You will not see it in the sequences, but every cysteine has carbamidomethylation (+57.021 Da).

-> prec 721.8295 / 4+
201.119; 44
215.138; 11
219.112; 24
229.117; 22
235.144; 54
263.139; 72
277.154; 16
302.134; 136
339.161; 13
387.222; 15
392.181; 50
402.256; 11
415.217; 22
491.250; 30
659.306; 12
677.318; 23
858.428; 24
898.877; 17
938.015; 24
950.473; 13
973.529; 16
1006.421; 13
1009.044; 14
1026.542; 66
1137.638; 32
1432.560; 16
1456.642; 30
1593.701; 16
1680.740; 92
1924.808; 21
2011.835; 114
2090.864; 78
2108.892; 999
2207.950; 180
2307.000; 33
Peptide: SVDIYVVPSEDSHASEYITDCDARR
P(correct): 99%
Elemental formula: C121H186N34O46S | Theoretical neutral mass: 2883.2981 Da | Precursor mass error: -3.2 ppm | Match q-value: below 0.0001 | Source protein: Probable Xaa-Pro aminopeptidase P (SMACR_08089, A0A8S8ZKU6) | Location: 91-115
Annotated peaks: 2108.89: y18 | 2207.95: y19 | 302.13: b3 | 2011.84: y17 | 1680.74: y14 | 2090.86: y18-H2O | 263.14: int. YV | 235.14: int. YV-CO | 392.18: int. DIY | 2307.00: y20 | 1456.64: y12 | 491.25: int. VDIY | 677.32: y5 | 415.22: b4 | 229.12: int. DI | 1924.81: y16 | 1593.70: y13 | 277.15: int. IY | 387.22: a4 | 339.16: y5^2 | 1006.42: y17^2 | 659.31: y5-H2O | 402.26: y3 | 215.14: int. IT

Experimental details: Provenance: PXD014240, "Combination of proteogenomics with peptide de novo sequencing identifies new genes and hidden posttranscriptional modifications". The sample originates from Sordaria macrospora. Experimental condition: strain: R19027 (wild type); genotype: wild type; genome: PRJNA391581; material: mycelium; time: 7 days; medium: BMM liquid medium; method: trypsin digestion, pH 8. Enzymatic digestion was performed using trypsin.